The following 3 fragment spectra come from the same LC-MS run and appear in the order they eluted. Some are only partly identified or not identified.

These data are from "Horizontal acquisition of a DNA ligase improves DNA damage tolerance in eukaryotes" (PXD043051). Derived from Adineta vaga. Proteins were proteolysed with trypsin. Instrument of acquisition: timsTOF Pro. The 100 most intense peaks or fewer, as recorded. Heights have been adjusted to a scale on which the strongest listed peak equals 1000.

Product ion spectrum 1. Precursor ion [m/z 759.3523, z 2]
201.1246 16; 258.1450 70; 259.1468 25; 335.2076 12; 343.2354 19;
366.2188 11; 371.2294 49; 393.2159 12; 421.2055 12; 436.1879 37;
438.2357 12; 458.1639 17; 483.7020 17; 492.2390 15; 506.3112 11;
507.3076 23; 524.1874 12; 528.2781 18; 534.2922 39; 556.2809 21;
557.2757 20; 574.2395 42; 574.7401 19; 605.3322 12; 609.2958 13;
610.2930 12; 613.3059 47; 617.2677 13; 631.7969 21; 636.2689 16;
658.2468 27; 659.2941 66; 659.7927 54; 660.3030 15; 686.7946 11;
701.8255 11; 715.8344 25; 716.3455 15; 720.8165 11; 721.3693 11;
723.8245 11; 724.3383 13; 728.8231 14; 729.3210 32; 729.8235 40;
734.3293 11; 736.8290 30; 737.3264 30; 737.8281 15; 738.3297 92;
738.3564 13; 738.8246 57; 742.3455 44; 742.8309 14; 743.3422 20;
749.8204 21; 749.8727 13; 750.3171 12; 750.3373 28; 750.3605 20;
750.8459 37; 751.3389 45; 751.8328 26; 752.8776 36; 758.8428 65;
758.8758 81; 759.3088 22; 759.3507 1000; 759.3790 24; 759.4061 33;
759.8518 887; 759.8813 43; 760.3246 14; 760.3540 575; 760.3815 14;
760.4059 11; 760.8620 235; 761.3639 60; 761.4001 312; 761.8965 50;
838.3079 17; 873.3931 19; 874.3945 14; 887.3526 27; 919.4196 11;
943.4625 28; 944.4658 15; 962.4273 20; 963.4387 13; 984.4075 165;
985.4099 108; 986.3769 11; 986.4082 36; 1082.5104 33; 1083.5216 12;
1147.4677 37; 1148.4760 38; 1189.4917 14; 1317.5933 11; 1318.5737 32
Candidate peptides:
- SLGLYPTQAEC(+57.02)EK plus a sodium ion in place of a proton (+21.982 Da), site not determined (prob. 45%)
- SLGIYPTQAEC(+57.02)EK + a sodium ion in place of a proton (+21.982 Da) (site open) (prob. 45%)
Leucine and isoleucine cannot be told apart here.
Identified fragments (first sequence):
759.35  p^2+
759.85  p^2+ iso1
760.35  p^2+ iso2
760.86  p^2+ iso3
984.41  y8
985.41  y8 iso1
258.15  b3
659.29  y11^2+
659.79  y11^2+ iso1
371.23  b4
574.24  y9^2+
534.29  b5
1148.48  y9 iso1
436.19  y3
1147.47  y9
750.85  p-NH3^2+
986.41  y8 iso2
1082.51  b10
750.34  p-H2O^2+
658.25  y5
887.35  y7
259.15  b3 iso1
715.83  y12^2+
343.24  a4
574.74  y9^2+ iso1
483.70  y8-H2O^2+
201.12  b2
1083.52  b10 iso1
1317.59  y11

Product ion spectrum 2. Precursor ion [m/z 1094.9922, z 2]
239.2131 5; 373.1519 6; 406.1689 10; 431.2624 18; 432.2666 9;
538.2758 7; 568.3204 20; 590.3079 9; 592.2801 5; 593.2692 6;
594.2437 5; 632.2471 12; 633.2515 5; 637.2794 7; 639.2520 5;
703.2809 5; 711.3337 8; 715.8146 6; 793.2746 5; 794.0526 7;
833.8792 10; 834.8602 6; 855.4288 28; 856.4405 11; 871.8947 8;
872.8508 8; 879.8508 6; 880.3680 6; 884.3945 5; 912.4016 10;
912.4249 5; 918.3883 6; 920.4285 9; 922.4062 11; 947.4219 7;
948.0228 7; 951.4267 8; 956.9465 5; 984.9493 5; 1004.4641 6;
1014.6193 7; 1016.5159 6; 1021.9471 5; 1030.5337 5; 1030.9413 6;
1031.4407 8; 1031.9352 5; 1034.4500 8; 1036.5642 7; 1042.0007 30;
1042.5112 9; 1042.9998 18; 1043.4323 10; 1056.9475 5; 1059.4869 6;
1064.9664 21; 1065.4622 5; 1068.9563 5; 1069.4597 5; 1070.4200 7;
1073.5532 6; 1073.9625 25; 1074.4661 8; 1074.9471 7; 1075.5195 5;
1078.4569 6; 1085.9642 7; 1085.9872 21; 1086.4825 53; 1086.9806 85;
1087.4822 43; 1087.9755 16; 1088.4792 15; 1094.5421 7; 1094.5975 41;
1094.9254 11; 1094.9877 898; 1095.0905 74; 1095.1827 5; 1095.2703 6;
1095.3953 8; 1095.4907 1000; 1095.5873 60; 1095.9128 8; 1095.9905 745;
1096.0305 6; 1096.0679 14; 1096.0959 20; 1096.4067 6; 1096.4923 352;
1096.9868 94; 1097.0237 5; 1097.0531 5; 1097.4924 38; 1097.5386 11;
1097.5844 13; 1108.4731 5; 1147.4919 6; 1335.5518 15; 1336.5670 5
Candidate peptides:
- GYGFGQGAGTLGMDTGEHLGNK with a sodium ion in place of a proton (+21.982 Da) (unlocalised) (prob. 40%)
Identified fragments:
1094.99  p^2+
1086.98  p-NH3^2+ iso1
1086.48  p-NH3^2+
1087.48  p-NH3^2+ iso2
1085.99  p-H2O^2+
568.32  y5
431.26  y4
1087.98  p-NH3^2+ iso3
432.27  y4 iso1
947.42  y19-H2O^2+
879.85  b18^2+
984.95  y20^2+
1021.95  b21^2+

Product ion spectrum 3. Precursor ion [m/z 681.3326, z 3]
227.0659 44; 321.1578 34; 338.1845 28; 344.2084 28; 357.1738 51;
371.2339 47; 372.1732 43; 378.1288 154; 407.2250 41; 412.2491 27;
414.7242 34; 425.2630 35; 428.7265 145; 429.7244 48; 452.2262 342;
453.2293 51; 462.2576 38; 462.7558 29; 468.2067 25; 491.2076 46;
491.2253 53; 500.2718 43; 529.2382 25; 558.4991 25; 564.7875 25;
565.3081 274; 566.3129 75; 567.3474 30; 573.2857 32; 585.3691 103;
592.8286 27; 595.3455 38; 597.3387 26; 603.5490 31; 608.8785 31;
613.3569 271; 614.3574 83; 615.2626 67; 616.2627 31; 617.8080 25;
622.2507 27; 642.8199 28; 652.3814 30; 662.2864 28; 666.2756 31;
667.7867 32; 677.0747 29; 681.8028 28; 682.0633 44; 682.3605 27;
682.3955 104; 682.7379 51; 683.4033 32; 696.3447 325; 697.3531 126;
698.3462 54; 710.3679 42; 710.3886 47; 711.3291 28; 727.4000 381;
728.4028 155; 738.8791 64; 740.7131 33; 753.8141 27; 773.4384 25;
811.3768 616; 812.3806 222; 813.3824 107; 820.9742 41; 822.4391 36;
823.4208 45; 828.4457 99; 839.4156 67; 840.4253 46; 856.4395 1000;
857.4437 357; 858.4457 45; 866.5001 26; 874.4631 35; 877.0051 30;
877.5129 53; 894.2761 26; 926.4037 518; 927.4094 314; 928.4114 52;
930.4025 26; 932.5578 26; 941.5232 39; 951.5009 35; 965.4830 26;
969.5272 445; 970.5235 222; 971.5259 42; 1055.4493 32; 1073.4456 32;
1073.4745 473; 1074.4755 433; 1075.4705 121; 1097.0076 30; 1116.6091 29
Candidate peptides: none found